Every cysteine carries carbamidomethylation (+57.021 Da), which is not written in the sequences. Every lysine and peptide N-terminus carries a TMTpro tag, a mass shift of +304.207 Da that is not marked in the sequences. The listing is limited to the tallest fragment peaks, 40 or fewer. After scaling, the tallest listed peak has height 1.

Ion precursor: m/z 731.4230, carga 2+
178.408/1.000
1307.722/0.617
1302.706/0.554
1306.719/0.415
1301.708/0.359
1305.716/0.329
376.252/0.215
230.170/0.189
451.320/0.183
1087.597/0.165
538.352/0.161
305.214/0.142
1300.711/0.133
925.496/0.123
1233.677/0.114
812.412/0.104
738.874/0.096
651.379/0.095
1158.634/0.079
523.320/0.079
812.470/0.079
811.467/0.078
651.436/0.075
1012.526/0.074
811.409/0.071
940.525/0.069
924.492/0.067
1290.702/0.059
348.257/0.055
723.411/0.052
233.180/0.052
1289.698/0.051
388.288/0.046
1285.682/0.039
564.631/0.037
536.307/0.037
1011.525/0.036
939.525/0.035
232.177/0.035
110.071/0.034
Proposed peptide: AFQCLSK
Chance of being right: 99%
PTMs: only the fixed ones
Molecular formula: C53[13C]14H110N12[15N]4O17S
Theoretical neutral mass: 1460.8307 Da
Mass error: +0.5 ppm
Cleavages seen: 6 of 6
Protein: Tetratricopeptide repeat protein 27 (TTC27, Q6P3X3)
Residues: 733-739
Precursor neutral mass: 1460.831 Da
Peak labels:
376.252  b1
451.320  y1
538.352  y2
305.214  tag ion
651.379  b3
523.320  b2
812.470  y4+i
811.467  y4
651.436  y3
811.409  b4
924.492  b5
348.257  a1
1011.525  b6
939.525  y5

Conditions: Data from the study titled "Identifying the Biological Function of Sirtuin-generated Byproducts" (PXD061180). Sample organism: Homo sapiens. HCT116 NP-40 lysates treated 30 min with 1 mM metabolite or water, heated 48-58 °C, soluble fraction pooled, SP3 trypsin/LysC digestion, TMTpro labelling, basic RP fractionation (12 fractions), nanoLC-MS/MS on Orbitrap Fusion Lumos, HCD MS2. Sample conditions: strain: HCT116; material: cell lysate; extract: soluble fraction after 48-58 °C heat gradient; multiplexed treatments: water control, O-acetyl-ADP-ribose, ADP-ribose, nicotinamide, NAD, AMP (1 mM each). Digestion protease: trypsin. Precursors were fragmented using HCD; instrument: Orbitrap Fusion Lumos.